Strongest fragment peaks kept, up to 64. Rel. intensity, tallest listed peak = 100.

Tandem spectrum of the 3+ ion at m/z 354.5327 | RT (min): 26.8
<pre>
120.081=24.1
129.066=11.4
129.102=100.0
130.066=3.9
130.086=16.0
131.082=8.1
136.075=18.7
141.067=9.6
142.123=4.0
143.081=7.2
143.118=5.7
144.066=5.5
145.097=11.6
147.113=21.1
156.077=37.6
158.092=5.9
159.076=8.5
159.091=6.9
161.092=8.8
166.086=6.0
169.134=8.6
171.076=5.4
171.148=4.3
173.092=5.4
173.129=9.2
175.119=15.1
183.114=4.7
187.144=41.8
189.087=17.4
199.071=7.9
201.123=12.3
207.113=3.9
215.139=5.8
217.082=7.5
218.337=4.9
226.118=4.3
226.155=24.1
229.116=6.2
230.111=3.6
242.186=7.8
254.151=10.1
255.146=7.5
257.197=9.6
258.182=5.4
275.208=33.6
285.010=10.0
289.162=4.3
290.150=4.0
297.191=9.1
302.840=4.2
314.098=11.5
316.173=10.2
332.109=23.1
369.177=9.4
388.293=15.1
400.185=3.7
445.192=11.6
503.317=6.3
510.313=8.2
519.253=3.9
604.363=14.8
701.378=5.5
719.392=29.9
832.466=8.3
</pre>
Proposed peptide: AGTLDTDIKK (prob. 0.99)
Calculated monoisotopic mass: 1060.5764 Da; Precursor mass error: -0.2 ppm; Intensity explained: 42%; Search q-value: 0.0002; Precursor neutral mass: 1060.576 Da; Order not shown by the fragments: A1-G2
Peak identities: b2 at 129.07 | y1-H2O at 129.10 | y1-NH3 at 130.09 | y1 at 147.11 | b3 at 230.11 | y2-H2O at 257.20 | y2-NH3 at 258.18 | y2 at 275.21 | internal DTD-H2O at 314.10 | internal DTD at 332.11 | y3 at 388.29 | internal LDTD at 445.19 | y4 at 503.32 | y5 at 604.36 | y6-H2O at 701.38 | y6 at 719.39 | y7 at 832.47

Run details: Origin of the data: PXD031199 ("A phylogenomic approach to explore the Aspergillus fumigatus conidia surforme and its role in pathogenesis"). The sample: material: conidial surface peptides (trypsin shaving); medium: potato dextrose agar. Peptides were generated by digestion with trypsin. MS/MS acquired on Q Exactive HF.